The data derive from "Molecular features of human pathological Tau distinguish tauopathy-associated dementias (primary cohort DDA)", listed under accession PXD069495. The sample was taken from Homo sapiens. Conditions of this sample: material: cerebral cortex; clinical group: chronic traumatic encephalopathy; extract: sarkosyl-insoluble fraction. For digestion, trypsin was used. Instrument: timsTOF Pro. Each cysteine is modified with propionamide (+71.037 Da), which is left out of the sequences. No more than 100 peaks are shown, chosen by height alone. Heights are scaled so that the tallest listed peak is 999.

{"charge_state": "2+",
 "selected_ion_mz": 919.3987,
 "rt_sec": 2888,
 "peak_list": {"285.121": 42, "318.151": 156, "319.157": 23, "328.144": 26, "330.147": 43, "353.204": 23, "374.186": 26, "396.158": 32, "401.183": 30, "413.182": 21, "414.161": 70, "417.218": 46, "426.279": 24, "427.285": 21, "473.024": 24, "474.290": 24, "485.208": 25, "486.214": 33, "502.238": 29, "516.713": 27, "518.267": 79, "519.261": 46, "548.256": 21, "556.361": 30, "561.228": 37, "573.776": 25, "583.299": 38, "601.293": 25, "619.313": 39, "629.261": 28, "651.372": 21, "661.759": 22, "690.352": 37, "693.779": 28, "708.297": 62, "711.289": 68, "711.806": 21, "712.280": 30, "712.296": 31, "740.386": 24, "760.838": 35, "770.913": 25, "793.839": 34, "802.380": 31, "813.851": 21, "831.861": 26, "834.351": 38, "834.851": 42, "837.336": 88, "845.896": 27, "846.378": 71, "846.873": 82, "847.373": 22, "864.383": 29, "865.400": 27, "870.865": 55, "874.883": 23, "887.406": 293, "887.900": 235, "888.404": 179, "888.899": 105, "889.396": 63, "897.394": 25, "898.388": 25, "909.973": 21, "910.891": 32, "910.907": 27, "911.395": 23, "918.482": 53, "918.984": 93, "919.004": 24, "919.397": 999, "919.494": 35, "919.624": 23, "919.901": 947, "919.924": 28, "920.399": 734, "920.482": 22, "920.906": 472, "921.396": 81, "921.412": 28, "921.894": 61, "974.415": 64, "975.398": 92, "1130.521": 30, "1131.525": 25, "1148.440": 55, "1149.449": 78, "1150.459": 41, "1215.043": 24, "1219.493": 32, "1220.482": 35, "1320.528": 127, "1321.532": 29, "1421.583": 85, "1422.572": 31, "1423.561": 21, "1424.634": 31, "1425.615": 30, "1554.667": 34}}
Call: VAM(ox)VTTACHEFFEHE, confident, 99%
Chemical formula: C80H116N20O26S2
Calculated mass: 1836.7811 Da
Intensity explained: 74%
Cleavage: one end was not made by the enzyme
Explained peaks: 285.121 is y2, 318.151 is b3, 319.157 is b3 M+1, 396.158 is y3-H2O, 414.161 is y3, 417.218 is b4, 518.267 is b5, 561.228 is y4, 601.293 is b6-H2O, 619.313 is b6, 690.352 is b7, 708.297 is y5, 711.289 is y11 2+, 760.838 is y12 2+, 834.351 is y13 2+, 834.851 is y13 2+ M+1, 837.336 is y6, 846.378 is b8-H2O, 864.383 is b8, 887.406 is precursor-CH4SO 2+, 887.900 is precursor-CH4SO 2+ M+1, 888.404 is precursor-CH4SO 2+ M+2, 888.899 is precursor-CH4SO 2+ M+3, 910.891 is precursor-NH3 2+, 911.395 is precursor-NH3 2+ M+1, 919.397 is precursor 2+, 919.901 is precursor 2+ M+1, 920.399 is precursor 2+ M+2, 920.906 is precursor 2+ M+3, 974.415 is y7, 1130.521 is b10, 1131.525 is b10 M+1, 1148.440 is y8, 1149.449 is y8 M+1, 1150.459 is y8 M+2, 1219.493 is y9, 1320.528 is y10, 1321.532 is y10 M+1, 1421.583 is y11, 1424.634 is b12